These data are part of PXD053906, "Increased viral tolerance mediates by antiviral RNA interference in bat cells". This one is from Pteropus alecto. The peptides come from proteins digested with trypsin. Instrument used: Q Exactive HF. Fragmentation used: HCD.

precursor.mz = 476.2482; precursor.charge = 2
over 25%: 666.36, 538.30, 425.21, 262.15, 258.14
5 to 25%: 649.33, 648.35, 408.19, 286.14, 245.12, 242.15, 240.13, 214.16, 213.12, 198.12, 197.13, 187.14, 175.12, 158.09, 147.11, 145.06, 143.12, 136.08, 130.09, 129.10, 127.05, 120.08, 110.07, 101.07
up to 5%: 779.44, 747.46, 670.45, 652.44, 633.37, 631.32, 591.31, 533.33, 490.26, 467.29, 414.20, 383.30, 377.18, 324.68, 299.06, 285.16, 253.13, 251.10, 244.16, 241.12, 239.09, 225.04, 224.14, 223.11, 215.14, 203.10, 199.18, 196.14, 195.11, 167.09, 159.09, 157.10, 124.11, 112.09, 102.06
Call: (cam)-DLQIYSR
ID confidence: medium
Could also be: D(cam)LQIYSR - very low
Protein match: Unconventional myosin-Ic (PAL_GLEAN10020002, L5JUE5) | Protein positions: 57-63 | Taxon: Pteropus alecto
Fragment assignments under the best match: imm. Q (101.07); imm. R-NH3 (112.09); imm. Y (136.08); a1 (145.06); y1-NH3 (158.09); y1 (175.12); int LQ-CO (214.16); int YS-CO (223.11); int LQ (242.15); y2-NH3 (245.12); int YS (251.10); a2 (258.14); y2 (262.15); b2 (286.14); y5-H2O++ (324.68); y3-NH3 (408.19); b3 (414.20); y3 (425.21); y4 (538.30); y5-H2O (648.35); y5-NH3 (649.33); y5 (666.36); y6 (779.44)